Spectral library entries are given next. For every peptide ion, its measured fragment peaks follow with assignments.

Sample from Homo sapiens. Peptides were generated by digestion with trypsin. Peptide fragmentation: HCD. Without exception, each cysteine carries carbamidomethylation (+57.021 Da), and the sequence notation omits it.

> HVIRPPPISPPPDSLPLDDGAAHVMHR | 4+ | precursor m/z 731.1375
(209.140 341) a2 / (237.135 417) b2 / (251.123 492) / (253.119 313) / (279.117 256) / (281.114 305) / (310.141 104) internal-PPD / (340.177 205) y5^2 /
(350.717 258) b6^2 / (399.243 307) b7^2 / (407.193 180) internal-PPPD / (439.724 301) y8^2 / (443.219 296) y3 / (455.787 108) b8^2 / (463.285 104) / (490.300 378) b9-H2O^2 /
(499.304 457) b9^2 / (506.319 422) b4 / (510.256 179) internal-PPDSL / (541.284 102) / (542.287 293) y4 / (547.829 284) b10^2 / (589.813 176) / (590.314 286) /
(609.966 593) y17^3 / (642.317 835) y18^3 / (659.822 671) y12^2 / (660.314 379) / (679.346 312) y5 / (721.375 355) / (750.383 274) y6 / (831.413 171) /
(847.386 208) / (853.432 174) / (865.916 458) y16^2 / (878.434 492) y8 / (881.931 259) / (882.571 271) a8 / (900.424 108) / (908.942 100) /
(910.563 301) b8 / (914.449 999) y17^2 / (917.955 177) / (962.968 191) y18^2 / (963.473 288) y18^2 M+1 / (969.602 268) a9 / (979.590 968) b9-H2O / (993.473 300) y9 /
(997.596 913) b9 / (1010.476 198) / (1022.528 109) / (1024.542 164) / (1047.502 110) / (1061.456 533) / (1078.555 100) / (1079.564 475) /
(1080.565 764) / (1108.505 280) y10 / (1174.584 103) / (1178.629 303) / (1179.638 338) / (1180.636 414) / (1318.639 682) y12 / (1319.624 418)
Probability: 99%

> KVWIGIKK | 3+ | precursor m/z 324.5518
(120.081 85) / (127.087 102) / (129.102 999) y1-H2O / (130.065 184) / (130.086 79) y1-NH3 / (132.081 110) / (143.118 71) / (147.113 130) y1 /
(159.092 144) imm(W) / (175.119 17) / (183.149 150) / (185.118 26) / (187.087 144) / (197.165 19) / (198.128 227) / (204.113 19) /
(210.160 25) b2-H2O / (211.144 167) b2-NH3 / (213.992 59) / (223.161 26) y4^2 / (228.170 23) b2 / (233.166 25) / (240.171 15) / (241.660 112) /
(242.186 76) / (250.174 44) / (255.149 63) / (256.015 58) / (256.998 18) / (257.197 105) y2-H2O / (258.159 118) / (258.181 30) y2-NH3 /
(267.182 25) / (270.161 73) / (272.174 240) / (275.208 252) y2 / (279.701 15) y5^2 / (285.191 18) / (286.155 183) / (299.208 25) internal-GIK /
(300.171 26) / (317.217 27) / (318.879 18) p-NH3^3 / (353.255 43) / (357.191 17) internal-WIG / (386.254 21) a3 / (388.292 49) y3 / (396.240 14) b3-H2O /
(397.221 104) b3-NH3 / (410.276 16) / (414.251 177) b3 / (422.271 13) y7^2 / (422.783 17) / (427.299 13) / (431.275 51) / (442.281 17) /
(445.313 579) y4 / (482.311 16) / (510.304 16) b4-NH3 / (558.398 206) y5 / (567.332 16) b5-NH3 / (568.328 14) / (616.389 16) / (744.473 66) y6
Probability: 99%